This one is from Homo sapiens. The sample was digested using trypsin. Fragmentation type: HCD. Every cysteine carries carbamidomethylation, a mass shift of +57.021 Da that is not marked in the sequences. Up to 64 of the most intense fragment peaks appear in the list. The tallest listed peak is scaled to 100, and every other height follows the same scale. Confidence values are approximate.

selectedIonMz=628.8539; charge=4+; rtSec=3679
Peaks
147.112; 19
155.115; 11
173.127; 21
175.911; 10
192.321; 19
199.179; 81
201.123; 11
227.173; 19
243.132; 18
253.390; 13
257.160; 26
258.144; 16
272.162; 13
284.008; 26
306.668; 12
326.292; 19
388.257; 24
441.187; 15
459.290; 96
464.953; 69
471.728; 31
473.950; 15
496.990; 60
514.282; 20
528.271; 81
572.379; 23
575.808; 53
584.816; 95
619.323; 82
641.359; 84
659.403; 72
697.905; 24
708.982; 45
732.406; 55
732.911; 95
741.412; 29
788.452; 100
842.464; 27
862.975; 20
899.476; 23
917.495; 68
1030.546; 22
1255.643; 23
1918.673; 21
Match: LLPLHHMPTQLLSIEESLALQK picked at isotope +1 (high)
Modifications: none
Molecular formula: C114H191N29O32S
Monoisotopic mass: 2510.3931 Da
Intensity explained: 64%
Protein: DNA-directed RNA polymerase II subunit GRINL1A (POLR2M, P0CAP2)
Protein positions: 293-314
Stretches of unproven order: P3-M7, P8-Q10, L20-Q21
Annotated peaks:
147.112 y1
173.127 internal LS-CO
199.179 a2
201.123 internal LS
227.173 b2
243.132 internal IE
257.160 y2-H2O
258.144 y2-NH3
272.162 internal SLA
388.257 y3
459.290 y4
572.379 y5
575.808 b10-H2O++
584.816 b10++
641.359 b11++
659.403 y6
697.905 b12++
732.406 b13-H2O++
732.911 b13-NH3++
741.412 b13++
788.452 y7
842.464 b7
899.476 y8-H2O
917.495 y8